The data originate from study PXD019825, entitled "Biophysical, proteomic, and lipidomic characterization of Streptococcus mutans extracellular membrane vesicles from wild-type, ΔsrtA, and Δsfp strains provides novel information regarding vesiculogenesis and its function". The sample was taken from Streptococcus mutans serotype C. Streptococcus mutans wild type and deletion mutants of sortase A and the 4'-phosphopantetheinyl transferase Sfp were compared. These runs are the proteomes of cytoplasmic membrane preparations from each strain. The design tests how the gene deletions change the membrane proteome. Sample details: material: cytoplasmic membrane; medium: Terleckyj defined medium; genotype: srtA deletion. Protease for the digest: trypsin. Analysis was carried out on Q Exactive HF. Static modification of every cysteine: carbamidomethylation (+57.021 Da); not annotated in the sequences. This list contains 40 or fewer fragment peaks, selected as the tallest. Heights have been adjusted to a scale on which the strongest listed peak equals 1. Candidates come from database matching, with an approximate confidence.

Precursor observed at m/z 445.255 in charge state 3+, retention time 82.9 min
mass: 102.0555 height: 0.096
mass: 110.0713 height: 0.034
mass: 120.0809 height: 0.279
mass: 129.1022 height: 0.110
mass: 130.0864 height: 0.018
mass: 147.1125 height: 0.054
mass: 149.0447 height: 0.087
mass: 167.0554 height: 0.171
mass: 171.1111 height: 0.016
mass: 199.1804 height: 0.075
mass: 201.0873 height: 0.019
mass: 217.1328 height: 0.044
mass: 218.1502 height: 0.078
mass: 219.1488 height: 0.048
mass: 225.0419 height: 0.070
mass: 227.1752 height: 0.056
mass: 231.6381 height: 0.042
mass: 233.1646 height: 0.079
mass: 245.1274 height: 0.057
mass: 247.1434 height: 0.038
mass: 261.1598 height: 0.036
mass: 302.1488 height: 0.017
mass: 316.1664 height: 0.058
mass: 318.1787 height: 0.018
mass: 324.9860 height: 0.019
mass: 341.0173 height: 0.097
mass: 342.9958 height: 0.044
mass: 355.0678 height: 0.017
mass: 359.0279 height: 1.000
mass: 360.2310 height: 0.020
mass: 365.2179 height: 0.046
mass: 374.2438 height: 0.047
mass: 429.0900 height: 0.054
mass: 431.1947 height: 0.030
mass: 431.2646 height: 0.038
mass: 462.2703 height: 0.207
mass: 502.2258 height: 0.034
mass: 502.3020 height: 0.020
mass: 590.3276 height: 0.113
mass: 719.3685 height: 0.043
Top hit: ILFVAAEGAPFAK (99%)
Modified residues: none; Calculated mass: 1332.7442 Da; Explained intensity: 40%; Cleavages seen: 8 of 12; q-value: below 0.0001; Source protein: Glycogen synthase (glgA, Q8CWX0); Precursor neutral mass: 1332.743 Da; Stretches of unproven order: V4-A6, G8-A9
Peak annotations: y1 at 147.1125, y2 at 218.1502, y3 at 365.2179, y4 at 462.2703, y4^2 at 231.6381, y6 at 590.3276, y7 at 719.3685, b2 at 227.1752, b3 at 374.2438, y1-H2O at 129.1022, y1-NH3 at 130.0864, a2 at 199.1804, internal APF at 316.1664, internal FVA at 318.1787, internal LFVA at 431.2646, Imm-E at 102.0555, Imm-F at 120.0809